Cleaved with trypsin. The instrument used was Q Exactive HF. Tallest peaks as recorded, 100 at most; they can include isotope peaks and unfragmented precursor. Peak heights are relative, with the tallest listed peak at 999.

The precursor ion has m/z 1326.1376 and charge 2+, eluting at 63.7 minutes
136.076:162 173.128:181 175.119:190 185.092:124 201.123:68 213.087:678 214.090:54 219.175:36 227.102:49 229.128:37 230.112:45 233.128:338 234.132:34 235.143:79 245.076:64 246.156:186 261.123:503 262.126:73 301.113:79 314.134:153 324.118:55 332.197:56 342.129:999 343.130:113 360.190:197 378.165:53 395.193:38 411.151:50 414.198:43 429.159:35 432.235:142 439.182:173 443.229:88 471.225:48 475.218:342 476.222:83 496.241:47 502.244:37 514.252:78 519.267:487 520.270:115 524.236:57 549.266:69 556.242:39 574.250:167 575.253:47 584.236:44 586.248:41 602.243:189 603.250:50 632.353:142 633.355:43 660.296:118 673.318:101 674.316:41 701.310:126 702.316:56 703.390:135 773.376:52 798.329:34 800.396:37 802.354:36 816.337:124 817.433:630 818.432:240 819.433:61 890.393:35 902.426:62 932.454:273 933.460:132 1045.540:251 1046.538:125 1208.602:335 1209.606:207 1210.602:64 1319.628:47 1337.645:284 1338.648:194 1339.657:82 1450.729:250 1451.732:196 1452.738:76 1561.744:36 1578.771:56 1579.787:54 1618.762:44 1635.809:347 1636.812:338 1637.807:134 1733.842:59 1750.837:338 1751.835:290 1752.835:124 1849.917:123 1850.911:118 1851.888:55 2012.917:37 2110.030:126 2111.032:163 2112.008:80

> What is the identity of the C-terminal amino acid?
Arginine, symbol R.

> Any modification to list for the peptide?
No, nothing to report.

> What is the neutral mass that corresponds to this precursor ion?
2650.261 Da = 2 × (m/z − 1.00728).

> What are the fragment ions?
y1 +R 175.119, y2 +A 246.156, y3 +W 432.235, y4 +S 519.267, y5 +I 632.353, y6 +A 703.390, y7 +N 817.433, y8 +D 932.454, y9 +L 1045.540, y10 +Y 1208.602, y11 +E 1337.645, y12 +L 1450.729, y14 +GQ 1635.809, y15 +D 1750.837, y16 +V 1849.917, y18 +PY 2110.030, b2 +SL 201.123, b7 802.354, y2-NH3 229.128, y4-NH3 502.244, y7-NH3 800.396, y11-H2O 1319.628, b4-H2O 395.193, b5-H2O 524.236, a2 173.128, PD-CO internal 185.092, PD internal 213.087, EP internal 227.102, PY-CO internal 233.128, DE internal 245.076, PY internal 261.123, DGQ internal 301.113, PDE-H2O internal 324.118, PDE internal 342.129, PYV internal 360.190, YVD internal 378.165, DGQL internal 414.198, PDEP internal 439.182, PYVD internal 475.218, PDEPY internal 602.243, PYVDGQ internal 660.296, PDEPYV internal 701.310, imm Y 136.076, PD internal iso1 214.090, PY-CO internal iso1 234.132, PY internal iso1 262.126, PDE internal iso1 343.130, PYVD internal iso1 476.222, y4 iso1 520.270, PDEPY internal iso1 603.250, y5 iso1 633.355, PDEPYV internal iso1 702.316, y7 iso1 818.432, y7 iso2 819.433, y8 iso1 933.460, y9 iso1 1046.538, y10 iso1 1209.606, y10 iso2 1210.602, y11 iso1 1338.648, y11 iso2 1339.657, y12 iso1 1451.732, y12 iso2 1452.738, y14 iso1 1636.812, y14 iso2 1637.807, y15 iso1 1751.835, y15 iso2 1752.835, y16 iso1 1850.911, y18 iso1 2111.032

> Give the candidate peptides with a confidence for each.
#1 SLPDEPYVDGQLEYLDNAISWAR, probability 0.99

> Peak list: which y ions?
y1, y2, y3, y4, y5, y6, y7, y8, y9, y10, y11, y12, y14, y15, y16 and y18.

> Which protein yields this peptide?
Probable glucan 1,3-beta-glucosidase A (exgA, Q4WK60, Aspergillus fumigatus), residues 123 to 145 (shared; other genes: 2).